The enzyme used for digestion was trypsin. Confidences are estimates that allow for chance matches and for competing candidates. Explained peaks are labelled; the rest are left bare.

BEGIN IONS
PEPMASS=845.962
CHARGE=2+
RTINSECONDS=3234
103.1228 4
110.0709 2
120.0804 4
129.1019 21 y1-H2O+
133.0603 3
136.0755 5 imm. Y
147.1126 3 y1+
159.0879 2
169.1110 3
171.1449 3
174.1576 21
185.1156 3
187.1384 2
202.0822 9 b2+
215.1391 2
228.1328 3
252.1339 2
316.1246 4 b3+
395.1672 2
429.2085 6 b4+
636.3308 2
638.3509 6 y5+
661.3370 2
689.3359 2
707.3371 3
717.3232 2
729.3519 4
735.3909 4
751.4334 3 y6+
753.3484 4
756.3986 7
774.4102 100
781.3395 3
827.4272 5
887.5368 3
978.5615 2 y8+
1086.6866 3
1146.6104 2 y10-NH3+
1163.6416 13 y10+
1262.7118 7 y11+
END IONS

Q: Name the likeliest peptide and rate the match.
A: NSNLVGQNIISYLQK
ID confidence: 99%
Alternative assignments: nothing close

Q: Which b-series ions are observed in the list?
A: b2, b3 and b4.

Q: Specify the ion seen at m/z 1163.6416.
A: m/z 1163.6416 is identified as y10+, representing the last 10 residues (GQNIISYLQK), charge 1+.

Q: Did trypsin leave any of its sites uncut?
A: There are none.